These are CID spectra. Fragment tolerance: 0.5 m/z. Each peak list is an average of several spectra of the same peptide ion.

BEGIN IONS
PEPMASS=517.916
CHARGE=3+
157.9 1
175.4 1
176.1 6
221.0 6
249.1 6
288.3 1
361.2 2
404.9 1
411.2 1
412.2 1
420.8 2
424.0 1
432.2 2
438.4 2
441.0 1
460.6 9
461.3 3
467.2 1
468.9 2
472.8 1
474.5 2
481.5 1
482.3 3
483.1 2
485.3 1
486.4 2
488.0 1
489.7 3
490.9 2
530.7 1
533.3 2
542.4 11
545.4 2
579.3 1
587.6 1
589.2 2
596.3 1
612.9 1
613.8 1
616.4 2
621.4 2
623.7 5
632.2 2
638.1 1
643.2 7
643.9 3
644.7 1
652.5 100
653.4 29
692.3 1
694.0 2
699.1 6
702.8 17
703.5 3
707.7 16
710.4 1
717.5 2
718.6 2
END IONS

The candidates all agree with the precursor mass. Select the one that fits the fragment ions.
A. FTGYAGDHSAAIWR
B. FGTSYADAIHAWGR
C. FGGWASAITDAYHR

Chosen: A (FTGYAGDHSAAIWR). b and y ion matches: 14 for A, 4 for B and 3 for C.

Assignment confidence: secure
What each peak is: 545.4 is y4 | 703.5 is y6 | 542.4 is y10²⁺ | 652.5 is y12²⁺ | 702.8 is y13²⁺ | 249.1 is b2 | 533.3 is y10-H2O²⁺